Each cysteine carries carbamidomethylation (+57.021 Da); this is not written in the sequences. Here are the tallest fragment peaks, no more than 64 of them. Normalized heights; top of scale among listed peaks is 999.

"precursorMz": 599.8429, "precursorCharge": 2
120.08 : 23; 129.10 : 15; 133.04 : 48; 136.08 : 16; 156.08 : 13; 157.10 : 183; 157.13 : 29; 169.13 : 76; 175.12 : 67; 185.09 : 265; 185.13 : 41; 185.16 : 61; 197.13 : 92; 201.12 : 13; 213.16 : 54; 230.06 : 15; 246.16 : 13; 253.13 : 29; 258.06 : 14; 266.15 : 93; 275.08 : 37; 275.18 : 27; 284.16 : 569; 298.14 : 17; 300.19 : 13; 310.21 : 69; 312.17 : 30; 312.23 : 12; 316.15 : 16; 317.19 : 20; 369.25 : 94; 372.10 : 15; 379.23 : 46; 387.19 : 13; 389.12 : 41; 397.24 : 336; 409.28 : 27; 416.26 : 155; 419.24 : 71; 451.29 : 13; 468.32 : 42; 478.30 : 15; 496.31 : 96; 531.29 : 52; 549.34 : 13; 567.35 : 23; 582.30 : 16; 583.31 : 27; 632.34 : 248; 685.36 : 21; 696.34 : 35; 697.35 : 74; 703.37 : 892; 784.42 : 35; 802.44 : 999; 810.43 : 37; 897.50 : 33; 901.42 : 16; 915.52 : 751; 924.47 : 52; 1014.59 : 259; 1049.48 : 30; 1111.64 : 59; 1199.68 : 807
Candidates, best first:
  SPVLVATDVAAR	almost certain
Mods: none; Error: -0.4 ppm; Backbone bonds with an ion: 11 of 11; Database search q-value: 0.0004; Precursor neutral mass: 1197.671 Da; Order not fixed by the main ion series: none
Peak assignments: a2 = 157.10, internal PV-CO = 169.13, y1 = 175.12, b2 = 185.09, internal VL-CO = 185.16, internal PV = 197.13, internal VL = 213.16, y2 = 246.16, b3-H2O = 266.15, b3 = 284.16, internal TDV-H2O = 298.14, internal PVL = 310.21, internal VLV = 312.23, internal TDV = 316.15, y3 = 317.19, a4 = 369.25, b4-H2O = 379.23, internal VATD = 387.19, b4 = 397.24, internal PVLV = 409.28, y4 = 416.26, a5 = 468.32, b5-H2O = 478.30, b5 = 496.31, y5 = 531.29, b6-H2O = 549.34, b6 = 567.35, y6 = 632.34, y7-H2O = 685.36, y7 = 703.37, y8-H2O = 784.42, y8 = 802.44, y9 = 915.52, y10 = 1014.59, y11 = 1111.64

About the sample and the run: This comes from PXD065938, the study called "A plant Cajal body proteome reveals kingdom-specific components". This one is from Nicotiana benthamiana. Sample details: material: leaf nuclear fractions and isolated Cajal bodies; extract: fluorescence-activated sorted nuclei and particles, crosslink reversed; method: label-free, Orbitrap Exploris 480, top20 HCD; pooled peak list. Digestion protease: trypsin. The peak lists were processed by MaxQuant, which moves fragments of known charge to their 1+ m/z.